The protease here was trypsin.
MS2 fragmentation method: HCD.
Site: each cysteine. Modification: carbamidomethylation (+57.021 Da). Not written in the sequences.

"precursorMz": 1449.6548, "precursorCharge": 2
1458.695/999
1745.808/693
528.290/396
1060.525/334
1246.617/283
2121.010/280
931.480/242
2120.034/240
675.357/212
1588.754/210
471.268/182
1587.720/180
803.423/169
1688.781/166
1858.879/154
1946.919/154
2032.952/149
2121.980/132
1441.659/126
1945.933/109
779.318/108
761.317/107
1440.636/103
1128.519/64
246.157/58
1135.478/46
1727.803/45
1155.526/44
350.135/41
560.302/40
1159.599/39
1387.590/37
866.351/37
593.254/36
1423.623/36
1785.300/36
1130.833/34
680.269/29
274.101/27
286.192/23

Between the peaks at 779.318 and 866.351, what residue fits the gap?
They sit 87.033 apart, and that matches serine (S) (residue mass 87.032).

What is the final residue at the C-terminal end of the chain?
R = arginine.

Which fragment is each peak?
  246.157 y2
  274.101 b3
  350.135 SFD internal
  471.268 y5
  528.290 y6
  675.357 y7
  761.317 b8-H2O
  779.318 b8
  803.423 y8
  866.351 b9
  931.480 y9
  1060.525 y10
  1135.478 b12-H2O
  1159.599 y11
  1246.617 y12
  1440.636 b15
  1441.659 y14-NH3
  1458.695 y14
  1587.720 y15
  1688.781 y16
  1727.803 y17-H2O
  1745.808 y17
  1858.879 y18
  1945.933 y19
  2032.952 y20

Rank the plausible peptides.
- GESFDSGVSSSIGTEPDSVEQQFGPGAAR	0.99

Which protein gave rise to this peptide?
Zinc finger and BTB domain-containing protein 20 (ZBTB20, Q9HC78), residues 372 to 400.